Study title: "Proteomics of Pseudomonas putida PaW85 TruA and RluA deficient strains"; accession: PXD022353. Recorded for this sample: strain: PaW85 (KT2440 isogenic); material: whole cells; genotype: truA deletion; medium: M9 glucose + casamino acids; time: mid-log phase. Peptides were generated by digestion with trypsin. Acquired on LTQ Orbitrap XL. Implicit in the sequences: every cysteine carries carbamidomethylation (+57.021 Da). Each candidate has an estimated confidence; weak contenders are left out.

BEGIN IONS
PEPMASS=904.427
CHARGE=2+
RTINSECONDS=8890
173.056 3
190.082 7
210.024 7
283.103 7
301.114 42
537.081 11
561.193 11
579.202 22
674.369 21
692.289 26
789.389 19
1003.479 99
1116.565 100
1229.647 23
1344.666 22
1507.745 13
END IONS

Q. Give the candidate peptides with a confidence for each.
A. {"DGQYDIIVDDTGNNLR": 0.99}

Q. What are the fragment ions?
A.
- 173.056: b2
- 283.103: b3-H2O
- 301.114: b3
- 561.193: b5-H2O
- 579.202: b5
- 692.289: b6
- 789.389: y7
- 1003.479: y9
- 1116.565: y10
- 1229.647: y11
- 1344.666: y12
- 1507.745: y13

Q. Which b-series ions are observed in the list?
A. b2, b3, b5 and b6.

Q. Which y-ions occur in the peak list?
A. y7, y9, y10, y11, y12 and y13.

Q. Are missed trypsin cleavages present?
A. Zero.